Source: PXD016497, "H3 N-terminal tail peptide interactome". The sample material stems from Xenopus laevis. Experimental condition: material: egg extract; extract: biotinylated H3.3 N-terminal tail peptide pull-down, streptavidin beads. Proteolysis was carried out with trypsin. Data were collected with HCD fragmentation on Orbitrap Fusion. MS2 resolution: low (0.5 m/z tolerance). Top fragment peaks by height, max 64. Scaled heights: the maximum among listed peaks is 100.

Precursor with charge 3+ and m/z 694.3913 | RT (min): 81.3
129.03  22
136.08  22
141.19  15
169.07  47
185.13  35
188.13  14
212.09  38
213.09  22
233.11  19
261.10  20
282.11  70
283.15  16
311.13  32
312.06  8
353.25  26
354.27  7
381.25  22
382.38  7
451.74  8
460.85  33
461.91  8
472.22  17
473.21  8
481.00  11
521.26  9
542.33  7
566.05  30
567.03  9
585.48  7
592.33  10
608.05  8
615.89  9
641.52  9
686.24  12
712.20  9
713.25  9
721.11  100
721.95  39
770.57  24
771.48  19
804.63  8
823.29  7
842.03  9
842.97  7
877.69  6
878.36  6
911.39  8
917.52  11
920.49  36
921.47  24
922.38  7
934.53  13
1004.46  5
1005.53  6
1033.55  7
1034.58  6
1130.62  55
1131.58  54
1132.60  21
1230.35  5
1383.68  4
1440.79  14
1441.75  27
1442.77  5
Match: MEPALVPNVPLPHTLPISR
Certainty: almost certain
Mods: none
Mass error: +0.8 ppm
Cleavages seen: 11 of 18
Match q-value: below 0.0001
Stretches of unproven order: M1-E2, P3-L5, P7-V9, I17-R19
Marked peaks: y(3)²⁺ = 188.13, a(2) = 233.11, b(2) = 261.10, y(8)²⁺ = 460.85, y(4) = 472.22, y(13)³⁺ = 481.00, b(5) = 542.33, y(10)²⁺ = 566.05, y(5) = 585.48, y(17)³⁺ = 608.05, b(6) = 641.52, y(6) = 686.24, y(13)²⁺ = 721.11, y(14)²⁺ = 770.57, y(7) = 823.29, y(17)²⁺ = 911.39, y(8) = 920.49, y(8)+i = 921.47, y(9) = 1033.55, y(9)+i = 1034.58, y(10) = 1130.62, y(13) = 1440.79